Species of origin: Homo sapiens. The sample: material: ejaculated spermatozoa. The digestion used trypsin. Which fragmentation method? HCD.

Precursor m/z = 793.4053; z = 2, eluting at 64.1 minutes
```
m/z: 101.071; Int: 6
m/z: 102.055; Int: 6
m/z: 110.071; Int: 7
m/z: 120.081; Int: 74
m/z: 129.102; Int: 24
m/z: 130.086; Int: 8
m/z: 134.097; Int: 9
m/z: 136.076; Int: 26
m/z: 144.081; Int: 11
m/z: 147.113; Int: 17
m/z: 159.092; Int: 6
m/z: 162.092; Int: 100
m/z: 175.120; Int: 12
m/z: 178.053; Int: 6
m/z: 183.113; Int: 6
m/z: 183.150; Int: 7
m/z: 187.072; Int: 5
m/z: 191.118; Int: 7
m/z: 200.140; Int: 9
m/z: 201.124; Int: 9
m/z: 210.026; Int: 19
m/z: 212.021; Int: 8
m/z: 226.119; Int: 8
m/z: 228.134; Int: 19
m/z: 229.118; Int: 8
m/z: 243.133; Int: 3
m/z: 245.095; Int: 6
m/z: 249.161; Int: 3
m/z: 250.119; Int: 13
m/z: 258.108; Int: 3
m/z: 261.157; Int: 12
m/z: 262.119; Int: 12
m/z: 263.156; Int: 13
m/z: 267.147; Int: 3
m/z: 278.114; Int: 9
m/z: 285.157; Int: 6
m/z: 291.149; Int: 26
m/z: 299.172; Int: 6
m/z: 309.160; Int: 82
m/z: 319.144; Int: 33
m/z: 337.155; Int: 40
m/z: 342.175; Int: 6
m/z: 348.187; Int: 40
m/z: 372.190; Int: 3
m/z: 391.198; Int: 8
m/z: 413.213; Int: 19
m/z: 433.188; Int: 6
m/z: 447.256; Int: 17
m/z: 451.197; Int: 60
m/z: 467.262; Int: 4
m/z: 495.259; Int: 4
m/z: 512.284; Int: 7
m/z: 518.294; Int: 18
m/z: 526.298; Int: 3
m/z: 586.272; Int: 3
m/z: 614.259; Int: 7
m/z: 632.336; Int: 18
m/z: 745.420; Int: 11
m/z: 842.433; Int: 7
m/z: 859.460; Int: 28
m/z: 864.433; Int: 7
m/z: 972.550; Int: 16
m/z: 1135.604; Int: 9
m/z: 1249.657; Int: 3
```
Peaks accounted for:
- 147.113: y1 +K
- 261.157: y2 +N
- 348.187: y3 +S
- 447.256: y4 +V
- 518.294: y5 +A
- 632.336: y6 +N
- 745.420: y7 +L
- 859.460: y8 +N
- 972.550: y9 +I
- 1135.604: y10 +Y
- 1249.657: y11 +N
- 337.155: b2 +[+42.0106]-FF
- 451.197: b3 +N
- 614.259: b4 +Y
- 129.102: y1-18
- 130.086: y1-17
- 842.433: y8-17
- 319.144: b2-18
- 433.188: b3-18
- 162.092: a1
- 309.160: a2
- 200.140: internal-IN-28
- 228.134: internal-IN
- 250.119: internal-NY-28
- 262.119: internal-FN
- 278.114: internal-NY
- 285.157: internal-NAV
- 299.172: internal-LNA
- 342.175: internal-NLN
- 372.190: internal-NAVS
- 391.198: internal-NYI
- 413.213: internal-NLNA
- 120.081: imm. F
- 136.076: imm. Y
Best candidate: [+42.0106]-FFNYINLNAVSNK
P(correct): 99%
Theoretical neutral mass: 1584.7936 Da
Mass error: +1.5 ppm
Share of listed intensity explained: 77%
Cleavages seen: 11 of 12
Protein match: Calicin (CCIN, Q13939)
Position in protein: 219-231
Residues whose order the peaks leave open: F1-F2